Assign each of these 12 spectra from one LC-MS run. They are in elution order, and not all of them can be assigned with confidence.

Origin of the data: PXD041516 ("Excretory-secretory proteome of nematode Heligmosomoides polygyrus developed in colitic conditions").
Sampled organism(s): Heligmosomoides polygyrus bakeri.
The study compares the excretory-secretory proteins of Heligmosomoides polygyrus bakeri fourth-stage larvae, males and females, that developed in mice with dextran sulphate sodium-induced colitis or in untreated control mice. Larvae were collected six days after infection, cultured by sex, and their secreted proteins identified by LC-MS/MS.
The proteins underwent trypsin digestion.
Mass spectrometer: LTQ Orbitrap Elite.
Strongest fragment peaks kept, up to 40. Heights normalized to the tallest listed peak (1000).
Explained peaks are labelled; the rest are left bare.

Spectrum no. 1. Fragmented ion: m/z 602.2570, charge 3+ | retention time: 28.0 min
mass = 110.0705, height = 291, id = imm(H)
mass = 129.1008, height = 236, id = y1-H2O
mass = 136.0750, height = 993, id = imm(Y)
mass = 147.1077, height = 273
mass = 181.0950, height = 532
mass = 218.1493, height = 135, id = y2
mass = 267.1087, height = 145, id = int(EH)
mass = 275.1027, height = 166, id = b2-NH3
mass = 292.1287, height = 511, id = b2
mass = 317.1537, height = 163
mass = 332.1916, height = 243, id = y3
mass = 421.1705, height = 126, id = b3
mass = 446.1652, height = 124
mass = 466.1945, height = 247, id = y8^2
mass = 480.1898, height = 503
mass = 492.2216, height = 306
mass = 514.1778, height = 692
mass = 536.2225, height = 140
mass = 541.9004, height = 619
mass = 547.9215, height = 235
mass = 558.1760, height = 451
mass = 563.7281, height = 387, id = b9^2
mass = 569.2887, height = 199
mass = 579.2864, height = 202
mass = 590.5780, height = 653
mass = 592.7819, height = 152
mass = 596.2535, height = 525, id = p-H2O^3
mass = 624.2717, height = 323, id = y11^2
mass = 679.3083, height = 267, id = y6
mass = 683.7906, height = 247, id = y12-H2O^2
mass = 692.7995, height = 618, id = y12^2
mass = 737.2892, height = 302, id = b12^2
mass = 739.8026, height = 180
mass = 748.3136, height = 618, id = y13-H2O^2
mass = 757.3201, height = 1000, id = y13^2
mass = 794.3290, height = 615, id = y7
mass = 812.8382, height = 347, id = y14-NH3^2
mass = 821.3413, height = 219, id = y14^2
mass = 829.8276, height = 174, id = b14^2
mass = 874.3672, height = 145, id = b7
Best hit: YQEHTNTHDMTDNAK
Posterior probability: 99%
Other candidates: n/a
Backbone bonds with an ion: 10 of 14
From protein: Endoribonuclease (HPBE_LOCUS12292, A0A183FVF8)
Neutral mass: 1803.749 Da

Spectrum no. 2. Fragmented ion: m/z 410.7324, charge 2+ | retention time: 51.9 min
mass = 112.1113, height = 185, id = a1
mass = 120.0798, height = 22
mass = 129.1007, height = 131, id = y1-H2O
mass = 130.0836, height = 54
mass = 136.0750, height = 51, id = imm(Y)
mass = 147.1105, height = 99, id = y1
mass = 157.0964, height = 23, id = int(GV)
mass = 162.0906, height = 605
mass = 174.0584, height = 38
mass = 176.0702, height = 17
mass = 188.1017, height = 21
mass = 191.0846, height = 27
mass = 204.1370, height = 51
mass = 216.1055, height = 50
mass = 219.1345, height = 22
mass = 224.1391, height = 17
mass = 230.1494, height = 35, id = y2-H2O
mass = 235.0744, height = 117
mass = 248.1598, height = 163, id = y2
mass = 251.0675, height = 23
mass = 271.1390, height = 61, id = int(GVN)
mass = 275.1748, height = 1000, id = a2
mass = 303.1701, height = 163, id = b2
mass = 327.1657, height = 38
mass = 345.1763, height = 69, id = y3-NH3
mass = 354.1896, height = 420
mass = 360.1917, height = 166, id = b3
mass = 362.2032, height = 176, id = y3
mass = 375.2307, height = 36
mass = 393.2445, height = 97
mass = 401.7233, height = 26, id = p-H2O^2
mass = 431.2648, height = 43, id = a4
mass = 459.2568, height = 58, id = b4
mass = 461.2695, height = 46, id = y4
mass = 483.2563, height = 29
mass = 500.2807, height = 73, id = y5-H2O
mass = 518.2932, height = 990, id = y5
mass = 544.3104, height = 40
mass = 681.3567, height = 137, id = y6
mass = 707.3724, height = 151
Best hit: [Delta:H(2)C(2)]-IYGVNTK
Posterior probability: 80%
Other candidates: n/a
Neutral mass: 819.450 Da

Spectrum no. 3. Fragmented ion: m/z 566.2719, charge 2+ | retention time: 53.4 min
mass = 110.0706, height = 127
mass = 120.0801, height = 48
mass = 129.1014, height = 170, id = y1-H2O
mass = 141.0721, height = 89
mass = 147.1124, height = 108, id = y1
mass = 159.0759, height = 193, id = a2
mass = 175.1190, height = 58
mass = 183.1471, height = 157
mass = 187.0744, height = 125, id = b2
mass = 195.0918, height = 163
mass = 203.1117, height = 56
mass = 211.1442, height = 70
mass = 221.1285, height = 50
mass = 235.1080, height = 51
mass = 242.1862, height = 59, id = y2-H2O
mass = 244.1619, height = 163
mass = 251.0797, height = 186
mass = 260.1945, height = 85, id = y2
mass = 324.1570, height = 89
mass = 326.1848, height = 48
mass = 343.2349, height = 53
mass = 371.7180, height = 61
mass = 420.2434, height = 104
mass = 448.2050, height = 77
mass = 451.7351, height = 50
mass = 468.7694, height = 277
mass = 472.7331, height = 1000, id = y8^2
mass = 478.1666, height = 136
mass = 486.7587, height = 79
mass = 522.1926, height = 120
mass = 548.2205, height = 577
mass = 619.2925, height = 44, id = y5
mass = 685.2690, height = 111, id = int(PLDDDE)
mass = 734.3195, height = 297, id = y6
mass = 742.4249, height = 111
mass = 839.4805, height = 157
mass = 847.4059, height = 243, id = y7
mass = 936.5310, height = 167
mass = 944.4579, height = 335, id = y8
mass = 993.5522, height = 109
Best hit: GEPLDDDEIK at M+1
Posterior probability: 90%
Other candidates: n/a
Backbone bonds with an ion: 6 of 9
From protein: EF-hand domain-containing protein (HPBE_LOCUS6372, A0A183FHT1)
Neutral mass: 1130.529 Da (M+1 peak)

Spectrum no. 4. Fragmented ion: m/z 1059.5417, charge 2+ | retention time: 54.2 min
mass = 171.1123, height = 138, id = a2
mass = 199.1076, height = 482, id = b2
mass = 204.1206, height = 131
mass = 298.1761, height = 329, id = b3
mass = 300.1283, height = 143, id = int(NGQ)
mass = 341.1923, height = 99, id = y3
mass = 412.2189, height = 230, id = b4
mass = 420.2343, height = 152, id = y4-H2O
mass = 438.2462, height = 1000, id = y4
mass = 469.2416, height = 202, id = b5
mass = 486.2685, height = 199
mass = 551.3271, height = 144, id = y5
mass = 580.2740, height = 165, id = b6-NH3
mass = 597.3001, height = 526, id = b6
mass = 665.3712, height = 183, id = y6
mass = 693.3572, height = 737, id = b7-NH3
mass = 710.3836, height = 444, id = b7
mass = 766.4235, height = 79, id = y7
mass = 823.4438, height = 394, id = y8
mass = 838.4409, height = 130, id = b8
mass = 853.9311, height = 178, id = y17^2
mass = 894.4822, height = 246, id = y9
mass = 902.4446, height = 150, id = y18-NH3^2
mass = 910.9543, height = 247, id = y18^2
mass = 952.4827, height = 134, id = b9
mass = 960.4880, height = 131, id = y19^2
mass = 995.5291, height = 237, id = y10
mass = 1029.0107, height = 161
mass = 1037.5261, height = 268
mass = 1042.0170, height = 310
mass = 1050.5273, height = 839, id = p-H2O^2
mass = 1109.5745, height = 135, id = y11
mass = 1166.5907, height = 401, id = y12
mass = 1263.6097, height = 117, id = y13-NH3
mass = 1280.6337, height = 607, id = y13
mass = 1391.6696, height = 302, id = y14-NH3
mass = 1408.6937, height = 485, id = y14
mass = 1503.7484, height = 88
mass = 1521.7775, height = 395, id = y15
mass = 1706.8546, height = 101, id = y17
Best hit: [Delta:H(2)C(2)]-TAVNGQLQNGNTAGTNLPHGK
Posterior probability: 65%
Other candidates: n/a
Neutral mass: 2117.069 Da

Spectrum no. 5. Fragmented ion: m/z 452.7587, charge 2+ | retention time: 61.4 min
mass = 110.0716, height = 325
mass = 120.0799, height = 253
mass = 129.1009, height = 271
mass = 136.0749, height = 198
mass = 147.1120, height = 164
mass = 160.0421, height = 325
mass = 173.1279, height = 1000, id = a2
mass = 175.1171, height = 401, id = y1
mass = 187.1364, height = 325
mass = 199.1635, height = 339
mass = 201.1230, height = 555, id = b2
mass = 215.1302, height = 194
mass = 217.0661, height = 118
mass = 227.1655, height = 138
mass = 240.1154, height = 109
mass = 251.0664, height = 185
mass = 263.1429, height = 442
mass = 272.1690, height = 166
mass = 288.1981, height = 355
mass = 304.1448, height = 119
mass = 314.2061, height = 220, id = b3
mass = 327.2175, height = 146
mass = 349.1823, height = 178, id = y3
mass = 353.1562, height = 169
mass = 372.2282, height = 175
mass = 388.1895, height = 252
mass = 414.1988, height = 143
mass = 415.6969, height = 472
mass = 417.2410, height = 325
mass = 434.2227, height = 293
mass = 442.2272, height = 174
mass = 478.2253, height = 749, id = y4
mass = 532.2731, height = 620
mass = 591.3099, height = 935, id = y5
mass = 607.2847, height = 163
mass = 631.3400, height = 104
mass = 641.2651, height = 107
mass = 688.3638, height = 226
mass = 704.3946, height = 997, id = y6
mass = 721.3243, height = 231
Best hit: SLLIESSR
Posterior probability: 99%
Other candidates: n/a
Backbone bonds with an ion: 5 of 7
From protein: F-BAR domain-containing protein (HPBE_LOCUS9834, A0A3P7ZEG5)
Neutral mass: 903.503 Da

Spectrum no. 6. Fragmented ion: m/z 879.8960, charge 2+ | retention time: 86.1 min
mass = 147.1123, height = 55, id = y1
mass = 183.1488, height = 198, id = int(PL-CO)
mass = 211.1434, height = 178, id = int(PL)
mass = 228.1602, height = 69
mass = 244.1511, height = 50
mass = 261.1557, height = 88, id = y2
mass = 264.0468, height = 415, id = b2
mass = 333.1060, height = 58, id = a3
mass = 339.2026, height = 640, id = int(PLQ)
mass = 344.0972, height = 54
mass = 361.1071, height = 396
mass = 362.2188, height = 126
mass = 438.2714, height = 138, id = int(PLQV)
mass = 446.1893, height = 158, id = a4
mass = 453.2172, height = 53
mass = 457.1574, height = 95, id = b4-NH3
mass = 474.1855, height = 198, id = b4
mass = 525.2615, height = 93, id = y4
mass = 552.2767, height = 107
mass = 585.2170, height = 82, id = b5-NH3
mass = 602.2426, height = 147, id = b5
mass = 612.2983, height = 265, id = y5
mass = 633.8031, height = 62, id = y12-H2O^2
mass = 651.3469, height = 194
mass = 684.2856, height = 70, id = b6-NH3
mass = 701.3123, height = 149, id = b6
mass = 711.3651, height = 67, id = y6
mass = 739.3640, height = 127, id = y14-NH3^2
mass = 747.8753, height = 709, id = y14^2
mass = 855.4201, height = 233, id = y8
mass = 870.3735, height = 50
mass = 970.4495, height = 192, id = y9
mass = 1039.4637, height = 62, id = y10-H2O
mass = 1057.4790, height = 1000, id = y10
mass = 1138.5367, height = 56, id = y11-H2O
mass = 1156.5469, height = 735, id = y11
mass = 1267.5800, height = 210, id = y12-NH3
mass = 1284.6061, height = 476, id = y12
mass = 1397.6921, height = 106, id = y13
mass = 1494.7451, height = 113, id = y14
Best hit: C[Methylthio]NPLQVSDGSVSYTNK at M+1
Posterior probability: 99%
Other candidates: n/a
Backbone bonds with an ion: 12 of 15
From protein: Sushi domain-containing protein (HPBE_LOCUS21300, A0A3P8FZW2)
Neutral mass: 1757.777 Da (M+1 peak)

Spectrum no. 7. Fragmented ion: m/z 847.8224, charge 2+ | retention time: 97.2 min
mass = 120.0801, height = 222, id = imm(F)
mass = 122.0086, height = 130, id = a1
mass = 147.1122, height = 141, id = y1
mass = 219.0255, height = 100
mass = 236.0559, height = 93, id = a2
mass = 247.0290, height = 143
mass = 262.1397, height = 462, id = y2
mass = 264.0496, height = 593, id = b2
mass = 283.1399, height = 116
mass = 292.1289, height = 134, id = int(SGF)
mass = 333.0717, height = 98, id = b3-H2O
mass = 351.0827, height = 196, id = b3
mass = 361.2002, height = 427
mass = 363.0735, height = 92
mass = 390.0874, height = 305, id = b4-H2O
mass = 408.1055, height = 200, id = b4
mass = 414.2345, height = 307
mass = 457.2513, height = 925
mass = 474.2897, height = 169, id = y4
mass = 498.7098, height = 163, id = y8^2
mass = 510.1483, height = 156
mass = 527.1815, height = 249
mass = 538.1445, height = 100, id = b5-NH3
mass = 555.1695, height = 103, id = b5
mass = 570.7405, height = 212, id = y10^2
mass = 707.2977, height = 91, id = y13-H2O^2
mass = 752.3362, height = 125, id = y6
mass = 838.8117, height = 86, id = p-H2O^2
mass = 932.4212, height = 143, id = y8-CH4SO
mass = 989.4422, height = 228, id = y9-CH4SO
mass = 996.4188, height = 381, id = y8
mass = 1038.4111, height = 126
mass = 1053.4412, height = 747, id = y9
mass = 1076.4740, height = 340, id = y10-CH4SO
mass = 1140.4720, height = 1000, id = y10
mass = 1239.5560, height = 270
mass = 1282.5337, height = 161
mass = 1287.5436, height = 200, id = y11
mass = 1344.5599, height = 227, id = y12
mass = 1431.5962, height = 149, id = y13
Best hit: C[Methylthio]NSGFSGPM[Oxidation]C[Methylthio]EIVDK
Posterior probability: 70%
Other candidates: C[Methylthio]NSGFSGP[Oxidation]MC[Methylthio]EIVDK 30%
The doubt is over which residue is modified.
From protein: EGF-like domain-containing protein (HPBE_LOCUS13055, A0A3P7Z4N2)
Neutral mass: 1693.630 Da

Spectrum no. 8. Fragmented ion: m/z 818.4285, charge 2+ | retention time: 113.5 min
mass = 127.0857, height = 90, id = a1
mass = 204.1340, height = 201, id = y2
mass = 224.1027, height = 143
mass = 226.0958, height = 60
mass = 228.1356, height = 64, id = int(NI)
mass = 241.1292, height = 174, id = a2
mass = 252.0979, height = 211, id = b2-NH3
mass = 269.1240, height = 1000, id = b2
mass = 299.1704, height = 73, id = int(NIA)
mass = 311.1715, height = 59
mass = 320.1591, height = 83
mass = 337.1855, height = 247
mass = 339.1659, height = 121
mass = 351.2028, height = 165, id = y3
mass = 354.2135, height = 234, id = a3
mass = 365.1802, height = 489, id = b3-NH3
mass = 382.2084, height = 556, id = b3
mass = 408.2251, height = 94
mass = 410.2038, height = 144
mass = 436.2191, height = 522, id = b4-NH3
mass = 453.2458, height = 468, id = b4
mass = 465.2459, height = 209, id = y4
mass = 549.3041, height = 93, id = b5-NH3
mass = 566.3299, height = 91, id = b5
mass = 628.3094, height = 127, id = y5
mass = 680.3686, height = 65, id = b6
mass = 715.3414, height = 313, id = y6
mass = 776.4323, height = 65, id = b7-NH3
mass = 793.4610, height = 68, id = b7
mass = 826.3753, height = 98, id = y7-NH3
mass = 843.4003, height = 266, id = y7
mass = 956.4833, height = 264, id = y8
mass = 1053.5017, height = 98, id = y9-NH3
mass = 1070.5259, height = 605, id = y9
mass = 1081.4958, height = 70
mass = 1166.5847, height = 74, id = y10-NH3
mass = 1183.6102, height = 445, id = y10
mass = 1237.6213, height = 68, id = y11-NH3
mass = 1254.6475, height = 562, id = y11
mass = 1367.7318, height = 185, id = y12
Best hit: [Delta:H(2)C(2)]-QNIALNLQSYNFGK
Posterior probability: 80%
Other candidates: n/a
Neutral mass: 1634.842 Da

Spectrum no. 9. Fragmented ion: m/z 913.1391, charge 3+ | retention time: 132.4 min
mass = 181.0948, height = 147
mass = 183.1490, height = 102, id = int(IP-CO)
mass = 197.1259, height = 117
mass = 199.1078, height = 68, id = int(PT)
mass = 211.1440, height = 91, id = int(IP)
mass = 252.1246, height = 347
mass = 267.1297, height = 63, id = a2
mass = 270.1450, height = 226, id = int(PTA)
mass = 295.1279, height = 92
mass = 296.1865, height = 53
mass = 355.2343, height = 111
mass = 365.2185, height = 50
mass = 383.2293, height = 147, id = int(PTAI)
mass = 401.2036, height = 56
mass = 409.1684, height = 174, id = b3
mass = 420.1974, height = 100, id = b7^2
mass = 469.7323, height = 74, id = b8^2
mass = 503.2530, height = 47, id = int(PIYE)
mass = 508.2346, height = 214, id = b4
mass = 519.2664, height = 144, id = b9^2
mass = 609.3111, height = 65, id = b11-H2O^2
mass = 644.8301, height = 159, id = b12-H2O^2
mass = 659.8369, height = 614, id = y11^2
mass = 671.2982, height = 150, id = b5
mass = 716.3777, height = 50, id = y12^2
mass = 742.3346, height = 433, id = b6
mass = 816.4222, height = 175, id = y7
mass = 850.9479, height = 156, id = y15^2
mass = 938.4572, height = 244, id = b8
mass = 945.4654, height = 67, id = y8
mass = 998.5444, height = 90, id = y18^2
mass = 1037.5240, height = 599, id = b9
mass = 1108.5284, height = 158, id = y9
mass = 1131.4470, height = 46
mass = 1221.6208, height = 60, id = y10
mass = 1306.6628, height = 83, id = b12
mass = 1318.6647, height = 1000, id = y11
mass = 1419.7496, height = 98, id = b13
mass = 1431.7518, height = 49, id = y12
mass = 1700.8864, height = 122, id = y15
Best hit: [Delta:H(2)C(2)]-MHNVYAPVVPTAIPIYEPLRPGC[Methylthio]K
Posterior probability: 85%
Other candidates: n/a
Backbone bonds with an ion: 13 of 23
From protein: Galectin (HPBE_LOCUS11953, A0A183FUQ2)
Neutral mass: 2736.395 Da

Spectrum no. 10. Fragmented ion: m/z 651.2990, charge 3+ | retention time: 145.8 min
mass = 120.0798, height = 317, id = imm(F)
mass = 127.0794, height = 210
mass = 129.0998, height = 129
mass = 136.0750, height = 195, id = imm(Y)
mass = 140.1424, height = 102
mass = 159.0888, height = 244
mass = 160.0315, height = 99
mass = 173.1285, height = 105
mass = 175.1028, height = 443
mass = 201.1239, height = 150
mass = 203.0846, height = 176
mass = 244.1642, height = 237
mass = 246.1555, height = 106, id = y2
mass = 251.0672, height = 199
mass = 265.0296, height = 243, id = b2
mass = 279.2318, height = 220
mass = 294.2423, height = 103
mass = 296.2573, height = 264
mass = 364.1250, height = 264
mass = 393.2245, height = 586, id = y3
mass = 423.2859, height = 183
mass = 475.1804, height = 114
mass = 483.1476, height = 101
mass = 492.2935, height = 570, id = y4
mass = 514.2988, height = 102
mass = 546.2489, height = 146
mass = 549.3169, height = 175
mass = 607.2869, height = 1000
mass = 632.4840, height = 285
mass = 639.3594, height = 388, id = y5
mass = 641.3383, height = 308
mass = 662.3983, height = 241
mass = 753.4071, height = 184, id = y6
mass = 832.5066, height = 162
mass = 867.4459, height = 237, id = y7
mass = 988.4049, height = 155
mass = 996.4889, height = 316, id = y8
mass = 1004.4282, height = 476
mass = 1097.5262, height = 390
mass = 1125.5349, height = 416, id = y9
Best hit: C[Methylthio]DVYSLVEENNFVFAR at M+1
Posterior probability: 99%
Other candidates: n/a
Backbone bonds with an ion: 9 of 15
From protein: Secreted protein (HPBE_LOCUS4418, A0A183FDQ7)
Neutral mass: 1950.875 Da (M+1 peak)

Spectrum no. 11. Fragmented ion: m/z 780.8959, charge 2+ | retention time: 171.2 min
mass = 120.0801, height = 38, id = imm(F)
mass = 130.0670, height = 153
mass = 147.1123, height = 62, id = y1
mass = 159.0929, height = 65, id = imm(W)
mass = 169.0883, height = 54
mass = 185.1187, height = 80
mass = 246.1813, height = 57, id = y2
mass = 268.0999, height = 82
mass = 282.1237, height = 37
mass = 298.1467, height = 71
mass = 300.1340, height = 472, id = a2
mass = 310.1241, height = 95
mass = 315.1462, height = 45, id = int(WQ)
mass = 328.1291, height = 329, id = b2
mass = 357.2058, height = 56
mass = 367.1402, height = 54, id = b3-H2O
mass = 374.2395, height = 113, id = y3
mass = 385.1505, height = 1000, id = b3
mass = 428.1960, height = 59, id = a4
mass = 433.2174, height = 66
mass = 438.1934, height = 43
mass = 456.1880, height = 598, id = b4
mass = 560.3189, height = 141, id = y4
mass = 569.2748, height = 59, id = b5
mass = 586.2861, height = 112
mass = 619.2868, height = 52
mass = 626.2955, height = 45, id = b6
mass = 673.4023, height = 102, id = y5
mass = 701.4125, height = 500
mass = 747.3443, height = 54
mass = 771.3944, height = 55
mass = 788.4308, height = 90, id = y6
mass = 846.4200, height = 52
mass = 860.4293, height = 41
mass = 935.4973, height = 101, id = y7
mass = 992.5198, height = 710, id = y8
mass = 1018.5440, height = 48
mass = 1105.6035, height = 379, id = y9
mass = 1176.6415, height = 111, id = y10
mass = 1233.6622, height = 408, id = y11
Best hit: [Delta:H(2)C(2)]-DWGAIGFDLWQVK
Posterior probability: 85%
Other candidates: n/a
Backbone bonds with an ion: 11 of 12
From protein: Calreticulin (crt, Q0VJ74)
Neutral mass: 1559.777 Da

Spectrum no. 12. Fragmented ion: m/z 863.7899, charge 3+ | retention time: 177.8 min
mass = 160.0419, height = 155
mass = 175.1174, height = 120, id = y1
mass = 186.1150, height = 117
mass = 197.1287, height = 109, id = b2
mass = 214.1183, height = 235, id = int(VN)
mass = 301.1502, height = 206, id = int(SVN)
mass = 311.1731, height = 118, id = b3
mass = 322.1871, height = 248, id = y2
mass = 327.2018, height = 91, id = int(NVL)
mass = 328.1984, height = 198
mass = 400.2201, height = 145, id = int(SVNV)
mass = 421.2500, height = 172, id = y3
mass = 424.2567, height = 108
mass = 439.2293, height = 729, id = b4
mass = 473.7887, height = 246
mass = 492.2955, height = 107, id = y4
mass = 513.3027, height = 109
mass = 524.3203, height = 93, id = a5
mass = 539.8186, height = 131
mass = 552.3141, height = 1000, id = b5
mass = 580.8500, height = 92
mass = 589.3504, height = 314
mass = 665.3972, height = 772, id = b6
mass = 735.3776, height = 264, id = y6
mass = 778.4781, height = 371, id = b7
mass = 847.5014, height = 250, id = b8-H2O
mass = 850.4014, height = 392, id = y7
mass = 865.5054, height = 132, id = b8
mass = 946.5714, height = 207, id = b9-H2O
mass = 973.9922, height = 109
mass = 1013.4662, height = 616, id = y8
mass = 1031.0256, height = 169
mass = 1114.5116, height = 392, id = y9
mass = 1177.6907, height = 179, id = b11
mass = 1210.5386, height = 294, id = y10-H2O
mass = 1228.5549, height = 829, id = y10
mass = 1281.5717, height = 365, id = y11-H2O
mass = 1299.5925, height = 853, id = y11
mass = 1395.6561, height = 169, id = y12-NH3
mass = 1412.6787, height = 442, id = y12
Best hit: [Delta:H(2)C(2)]-LGNQLLLSVNVLANTYDNEAVFR
Posterior probability: 80%
Other candidates: n/a
Neutral mass: 2588.348 Da